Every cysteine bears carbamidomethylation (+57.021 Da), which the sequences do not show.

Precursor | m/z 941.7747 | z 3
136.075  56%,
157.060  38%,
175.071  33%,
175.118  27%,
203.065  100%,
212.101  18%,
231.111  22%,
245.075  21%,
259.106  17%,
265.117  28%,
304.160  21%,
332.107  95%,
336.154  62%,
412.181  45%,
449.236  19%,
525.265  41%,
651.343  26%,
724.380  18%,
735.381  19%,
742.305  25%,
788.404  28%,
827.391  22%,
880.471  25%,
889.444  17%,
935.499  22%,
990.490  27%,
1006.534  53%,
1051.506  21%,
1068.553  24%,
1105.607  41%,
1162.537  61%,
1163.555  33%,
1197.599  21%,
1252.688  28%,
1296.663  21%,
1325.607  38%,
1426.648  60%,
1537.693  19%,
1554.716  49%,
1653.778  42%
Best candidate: SDEFGSVTYAIVQTYGDTTHTFVER (confidence 99%)
Modified residues: none
Molecular formula: C125H183N31O44
Calculated monoisotopic mass: 2822.3035 Da
Precursor mass error: -0.4 ppm
Protein: 4-hydroxyphenylpyruvate dioxygenase (TRIADDRAFT_64341, B3SAN2)
Protein positions: 146-170
Precursor neutral mass: 2822.302 Da
Order taken from the database: S1-D2, F4-V7, T8-I11, G16-D17, T21-V23
Peak annotations: 136.075 is imm(Y) | 175.071 is a2 | 175.118 is y1 | 203.065 is b2 | 245.075 is DE internal | 265.117 is TY internal | 304.160 is y2 | 332.107 is b3 | 336.154 is TYA internal | 449.236 is TYAI internal | 651.343 is y5 | 788.404 is y6 | 827.391 is y14 2+ | 889.444 is y7 | 990.490 is y8 | 1051.506 is y18 2+ | 1162.537 is y10 | 1325.607 is y11 | 1426.648 is y12 | 1537.693 is y13-NH3 | 1554.716 is y13 | 1653.778 is y14

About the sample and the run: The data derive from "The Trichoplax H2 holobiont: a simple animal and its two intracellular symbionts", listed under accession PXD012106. Biological source: Trichoplax sp. H2. Sample conditions: material: whole animals. Cleavage enzyme: trypsin. Instrument: Q Exactive; fragmentation: HCD.